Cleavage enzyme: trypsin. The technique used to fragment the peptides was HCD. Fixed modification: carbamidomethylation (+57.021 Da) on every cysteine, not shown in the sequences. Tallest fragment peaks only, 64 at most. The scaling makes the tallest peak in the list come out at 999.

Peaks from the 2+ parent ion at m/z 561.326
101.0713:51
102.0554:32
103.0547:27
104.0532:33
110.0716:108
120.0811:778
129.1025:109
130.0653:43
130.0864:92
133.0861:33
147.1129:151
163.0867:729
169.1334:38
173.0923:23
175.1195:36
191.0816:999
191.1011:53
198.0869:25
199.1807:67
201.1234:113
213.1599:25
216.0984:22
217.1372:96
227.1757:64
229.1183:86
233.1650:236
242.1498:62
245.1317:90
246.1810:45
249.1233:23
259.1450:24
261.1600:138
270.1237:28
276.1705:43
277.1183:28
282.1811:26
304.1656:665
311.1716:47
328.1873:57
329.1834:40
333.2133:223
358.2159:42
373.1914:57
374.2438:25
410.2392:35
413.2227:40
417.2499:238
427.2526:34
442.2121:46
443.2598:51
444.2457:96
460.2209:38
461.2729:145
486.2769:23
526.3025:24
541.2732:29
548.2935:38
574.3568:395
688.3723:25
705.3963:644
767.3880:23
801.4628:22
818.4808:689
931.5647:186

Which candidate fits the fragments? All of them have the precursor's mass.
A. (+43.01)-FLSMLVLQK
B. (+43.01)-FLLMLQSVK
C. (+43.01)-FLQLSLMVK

Candidate B, (+43.01)-FLLMLQSVK. Per candidate, the matched b and y ions number 5 for A, 12 for B and 6 for C.

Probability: 0.99
Fragment ions: 191.0816 = b1, 120.0811 = F immonium, 163.0867 = a1, 818.4808 = y7, 304.1656 = b2, 705.3963 = y6, 574.3568 = y5, 417.2499 = b3, 333.2133 = y3, 931.5647 = y8, 147.1129 = y1, 461.2729 = y4, 129.1025 = y1-18, 444.2457 = y4-17, 217.1372 = internal-LM-28, 130.0864 = y1-17, 245.1317 = internal-LM, 199.1807 = internal-LL-28, 227.1757 = internal-LL, 242.1498 = internal-LQ, 373.1914 = internal-MLQ, 443.2598 = y4-18, 101.0713 = Q immonium, 311.1716 = internal-LQS-18, 246.1810 = y2, 276.1705 = a2, 358.2159 = internal-LLM, 329.1834 = internal-LQS, 548.2935 = b4, 460.2209 = internal-MLQS, 104.0532 = M immonium, 688.3723 = y6-17, 198.0869 = internal-QS-18, 486.2769 = internal-LMLQ, 216.0984 = internal-QS